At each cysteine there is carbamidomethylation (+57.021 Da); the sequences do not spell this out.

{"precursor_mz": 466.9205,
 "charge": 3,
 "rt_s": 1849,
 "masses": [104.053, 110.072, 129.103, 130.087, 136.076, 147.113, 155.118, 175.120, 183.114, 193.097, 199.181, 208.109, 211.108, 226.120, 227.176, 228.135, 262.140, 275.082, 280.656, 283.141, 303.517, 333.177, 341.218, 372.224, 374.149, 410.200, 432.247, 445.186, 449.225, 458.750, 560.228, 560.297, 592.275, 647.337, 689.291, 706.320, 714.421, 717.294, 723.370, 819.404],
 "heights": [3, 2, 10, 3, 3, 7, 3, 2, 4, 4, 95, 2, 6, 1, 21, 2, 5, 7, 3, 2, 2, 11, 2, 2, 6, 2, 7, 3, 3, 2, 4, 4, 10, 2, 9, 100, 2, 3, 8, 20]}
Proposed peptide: MKLHELSPATGSK
Match confidence: 90%
Mods: none
Chemical formula: C60H103N17O19S
Precursor error: +4.3 ppm
Bonds covered: 3 of 12
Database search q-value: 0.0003
Measured neutral mass: 1397.740 Da
Ions assigned:
104.053	immonium M
110.072	immonium H
129.103	y1-H2O
130.087	y1-NH3
147.113	y1
280.656	y6²⁺
560.297	y6
647.337	y7

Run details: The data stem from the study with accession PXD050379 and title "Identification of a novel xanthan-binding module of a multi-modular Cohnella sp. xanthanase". Sample organism: Cohnella sp. Digestion was done with trypsin. Instrument and fragmentation method: Q Exactive HF, HCD.